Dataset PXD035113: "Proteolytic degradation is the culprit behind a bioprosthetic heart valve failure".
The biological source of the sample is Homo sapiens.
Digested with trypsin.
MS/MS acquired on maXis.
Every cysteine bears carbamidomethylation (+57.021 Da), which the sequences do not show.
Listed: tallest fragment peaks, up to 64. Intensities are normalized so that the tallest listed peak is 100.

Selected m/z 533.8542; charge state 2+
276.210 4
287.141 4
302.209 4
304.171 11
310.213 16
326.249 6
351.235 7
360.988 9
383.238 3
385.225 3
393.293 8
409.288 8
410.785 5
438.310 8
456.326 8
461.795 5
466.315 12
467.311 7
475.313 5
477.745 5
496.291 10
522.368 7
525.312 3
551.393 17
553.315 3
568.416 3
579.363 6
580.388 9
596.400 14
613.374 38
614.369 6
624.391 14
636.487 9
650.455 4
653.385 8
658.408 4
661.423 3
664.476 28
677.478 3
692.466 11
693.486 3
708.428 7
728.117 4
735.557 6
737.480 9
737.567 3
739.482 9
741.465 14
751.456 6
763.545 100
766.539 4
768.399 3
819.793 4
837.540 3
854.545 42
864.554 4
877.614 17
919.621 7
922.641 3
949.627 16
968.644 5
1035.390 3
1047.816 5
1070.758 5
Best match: VIIKPLVWV
Match probability: 99%
Modified residues: none | Elemental formula: C55H91N11O10 | Monoisotopic mass: 1065.6950 Da | Precursor mass error: -1.1 ppm | Explained intensity: 53% | Backbone bonds with an ion: 7 of 8 | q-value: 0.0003 | Protein: Serum amyloid P-component (APCS, P02743) | Protein's organism: Homo sapiens | Neutral mass: 1065.694 Da | Cleavage: one end was not made by the enzyme | Order not shown by the fragments: V1-I2
Labelled peaks:
304.171 → y2
310.213 → internal PLV
326.249 → b3
385.225 → y3-H2O
438.310 → internal KPLV
466.315 → b8-H2O++
475.313 → b8++
496.291 → internal PLVW
551.393 → b5
613.374 → y5
664.476 → b6
741.465 → y6
763.545 → b7
837.540 → y7-NH3
854.545 → y7
949.627 → b8